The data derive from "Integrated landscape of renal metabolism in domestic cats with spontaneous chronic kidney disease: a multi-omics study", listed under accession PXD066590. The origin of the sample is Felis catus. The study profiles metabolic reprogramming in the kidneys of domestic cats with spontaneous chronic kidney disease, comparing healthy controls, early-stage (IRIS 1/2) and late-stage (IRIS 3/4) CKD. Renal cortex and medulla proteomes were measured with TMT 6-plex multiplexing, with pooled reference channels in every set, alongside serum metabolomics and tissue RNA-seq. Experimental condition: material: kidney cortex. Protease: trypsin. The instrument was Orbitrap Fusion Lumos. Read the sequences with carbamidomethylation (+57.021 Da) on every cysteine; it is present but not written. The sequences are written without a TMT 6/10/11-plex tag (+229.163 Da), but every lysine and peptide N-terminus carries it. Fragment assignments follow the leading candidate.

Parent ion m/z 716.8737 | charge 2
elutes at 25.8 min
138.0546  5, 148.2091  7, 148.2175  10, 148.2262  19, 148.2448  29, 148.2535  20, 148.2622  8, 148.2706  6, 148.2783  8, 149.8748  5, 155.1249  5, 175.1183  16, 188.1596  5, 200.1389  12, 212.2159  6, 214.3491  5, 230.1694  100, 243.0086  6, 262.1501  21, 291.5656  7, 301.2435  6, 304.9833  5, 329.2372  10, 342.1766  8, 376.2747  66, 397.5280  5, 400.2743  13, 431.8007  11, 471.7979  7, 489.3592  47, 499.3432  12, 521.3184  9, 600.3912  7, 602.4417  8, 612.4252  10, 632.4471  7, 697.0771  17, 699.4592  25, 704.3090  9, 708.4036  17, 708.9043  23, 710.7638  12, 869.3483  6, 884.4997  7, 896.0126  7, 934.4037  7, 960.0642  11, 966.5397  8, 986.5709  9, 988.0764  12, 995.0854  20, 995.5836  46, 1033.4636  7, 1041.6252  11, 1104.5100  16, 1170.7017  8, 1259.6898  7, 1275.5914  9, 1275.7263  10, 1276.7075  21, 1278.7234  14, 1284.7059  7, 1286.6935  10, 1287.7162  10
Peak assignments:
175.12	y1
230.17	whole tag
262.15	y2
301.24	a1
329.24	b1
342.18	y3-NH3
400.27	b2
499.34	b3
600.39	b4
704.31	y6
934.40	y8
1033.46	y9
1104.51	y10
Call: VAVTEGCQPSR
Posterior probability: 90%
Modified residues: only the fixed ones; Molecular formula: C56[13C]4H102N17[15N]O20S; Precursor error: -1.0 ppm; Explained intensity: 26%; Cleavages seen: 7 of 10; From protein: Calponin-homology (CH) domain-containing protein (FLNB, A0ABI7YC43); Organism: Felis catus; Observed mass: 1431.733 Da